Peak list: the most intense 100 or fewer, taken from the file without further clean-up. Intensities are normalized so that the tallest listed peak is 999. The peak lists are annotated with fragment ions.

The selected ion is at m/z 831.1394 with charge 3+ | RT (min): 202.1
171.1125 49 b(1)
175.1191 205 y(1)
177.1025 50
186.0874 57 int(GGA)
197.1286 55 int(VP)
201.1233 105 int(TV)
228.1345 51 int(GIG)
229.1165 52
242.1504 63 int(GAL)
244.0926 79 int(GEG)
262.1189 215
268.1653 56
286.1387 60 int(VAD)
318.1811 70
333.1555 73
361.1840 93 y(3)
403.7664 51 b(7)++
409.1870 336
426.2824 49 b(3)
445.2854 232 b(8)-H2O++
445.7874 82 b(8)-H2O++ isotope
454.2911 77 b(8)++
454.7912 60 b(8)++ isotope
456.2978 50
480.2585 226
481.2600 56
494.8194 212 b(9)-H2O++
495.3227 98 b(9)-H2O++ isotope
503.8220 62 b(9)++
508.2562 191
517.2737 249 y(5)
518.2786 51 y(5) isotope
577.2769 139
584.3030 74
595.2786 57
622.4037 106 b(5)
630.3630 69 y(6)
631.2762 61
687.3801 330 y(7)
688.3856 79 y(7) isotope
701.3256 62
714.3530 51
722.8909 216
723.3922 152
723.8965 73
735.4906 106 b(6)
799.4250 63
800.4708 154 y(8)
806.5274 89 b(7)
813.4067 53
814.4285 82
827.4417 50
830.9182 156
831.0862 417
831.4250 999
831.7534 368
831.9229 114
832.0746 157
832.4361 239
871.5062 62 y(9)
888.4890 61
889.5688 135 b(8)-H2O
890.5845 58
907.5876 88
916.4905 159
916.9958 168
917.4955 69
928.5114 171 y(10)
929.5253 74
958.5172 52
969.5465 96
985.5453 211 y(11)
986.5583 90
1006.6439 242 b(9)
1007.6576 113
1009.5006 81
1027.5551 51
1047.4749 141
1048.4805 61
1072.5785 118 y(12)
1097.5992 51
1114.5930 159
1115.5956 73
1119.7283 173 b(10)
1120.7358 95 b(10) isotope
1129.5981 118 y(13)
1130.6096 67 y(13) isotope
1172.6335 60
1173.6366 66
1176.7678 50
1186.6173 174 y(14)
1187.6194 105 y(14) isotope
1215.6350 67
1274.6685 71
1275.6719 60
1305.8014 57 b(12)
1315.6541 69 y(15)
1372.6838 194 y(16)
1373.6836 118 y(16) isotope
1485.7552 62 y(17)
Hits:
* [+57.0215]-LRVPVIATVIGEGGSGGALGIGVADR 90%
Modified residues: carbamidomethylation on the N-terminus; Formula: C108H187N33O34; Calculated mass: 2490.3918 Da; Error: +1.8 ppm; Intensity explained: 42%; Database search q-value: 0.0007; Order taken from the database: R2-V3, P4-V5, G22-V23, A24-D25

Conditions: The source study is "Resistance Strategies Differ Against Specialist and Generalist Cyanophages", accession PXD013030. Sample details: organism: Synechococcus; treatment: cyanophage infection. Enzymatic digestion was performed using trypsin. The fragmentation method was HCD, and the measurements were made on Q Exactive.